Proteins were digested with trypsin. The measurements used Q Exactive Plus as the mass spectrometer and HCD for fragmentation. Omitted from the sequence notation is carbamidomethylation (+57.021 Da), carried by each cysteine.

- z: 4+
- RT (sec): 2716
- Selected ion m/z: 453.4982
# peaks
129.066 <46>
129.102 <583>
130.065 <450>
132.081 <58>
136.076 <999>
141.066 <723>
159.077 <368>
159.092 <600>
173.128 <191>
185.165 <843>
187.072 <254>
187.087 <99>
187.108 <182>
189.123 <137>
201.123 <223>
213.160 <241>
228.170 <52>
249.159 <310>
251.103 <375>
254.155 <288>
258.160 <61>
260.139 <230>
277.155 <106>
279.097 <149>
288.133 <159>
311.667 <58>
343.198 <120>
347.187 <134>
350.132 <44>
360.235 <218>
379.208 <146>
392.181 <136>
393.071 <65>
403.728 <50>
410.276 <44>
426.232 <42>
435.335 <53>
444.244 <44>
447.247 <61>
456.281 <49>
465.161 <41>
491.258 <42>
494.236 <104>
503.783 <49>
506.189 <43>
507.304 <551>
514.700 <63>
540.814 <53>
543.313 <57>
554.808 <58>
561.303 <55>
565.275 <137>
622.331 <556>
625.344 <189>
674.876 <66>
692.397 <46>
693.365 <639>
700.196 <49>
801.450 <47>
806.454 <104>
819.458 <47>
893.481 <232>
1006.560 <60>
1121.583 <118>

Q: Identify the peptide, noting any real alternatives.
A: ADYIVKDISLADFGRK, 99%

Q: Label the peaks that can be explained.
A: 360.235: y3, 507.304: y4, 254.155: y4^2, 622.331: y5, 311.667: y5^2, 693.365: y6, 347.187: y6^2, 806.454: y7, 403.728: y7^2, 893.481: y8, 447.247: y8^2, 1006.560: y9, 503.783: y9^2, 1121.583: y10, 561.303: y10^2, 625.344: y11^2, 674.876: y12^2, 187.072: b2, 350.132: b3, 129.102: y1-H2O, 159.077: a2, 173.128: int(IS-CO), 185.165: int(IV-CO), 201.123: int(IS), 213.160: int(IV), 228.170: int(VK), 249.159: int(YI-CO), 251.103: int(DY-CO), 277.155: int(YI), 279.097: int(DY), 343.198: int(VKD), 392.181: int(DYI), 444.244: int(KDIS), 456.281: int(IVKD), 136.076: immonium Y

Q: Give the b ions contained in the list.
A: b2 and b3.

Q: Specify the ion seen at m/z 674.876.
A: m/z 674.876 is due to y12^2, that is, the last 12 residues (VKDISLADFGRK), charge 2+.

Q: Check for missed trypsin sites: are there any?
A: Missed cleavage count: 2; located after K6 and R15.